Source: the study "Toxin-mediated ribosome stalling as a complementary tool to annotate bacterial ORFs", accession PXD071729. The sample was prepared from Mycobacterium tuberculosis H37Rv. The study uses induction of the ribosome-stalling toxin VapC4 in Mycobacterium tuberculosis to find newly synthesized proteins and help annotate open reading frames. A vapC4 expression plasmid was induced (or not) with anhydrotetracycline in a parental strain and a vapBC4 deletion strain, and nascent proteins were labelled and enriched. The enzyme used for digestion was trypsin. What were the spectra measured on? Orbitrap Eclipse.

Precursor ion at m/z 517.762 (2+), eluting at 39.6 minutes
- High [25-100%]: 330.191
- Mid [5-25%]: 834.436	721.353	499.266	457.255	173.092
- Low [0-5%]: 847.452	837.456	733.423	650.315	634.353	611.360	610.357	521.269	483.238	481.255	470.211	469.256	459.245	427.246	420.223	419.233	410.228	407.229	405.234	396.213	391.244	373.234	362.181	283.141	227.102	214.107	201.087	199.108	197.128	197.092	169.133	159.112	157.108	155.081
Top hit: AELANEPYK
P(correct): 0.90
Modifications: none
Calculated monoisotopic mass: 1033.5080 Da
Bonds covered: 4 of 8
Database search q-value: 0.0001
Taxon: Mycobacterium tuberculosis
Residues the ladder does not order: A1-E2, N5-E6, P7-K9
Interpreted peaks: a2 (173.092), b2 (201.087), y3 (407.229), y5 (650.315), y6 (721.353), y7 (834.436)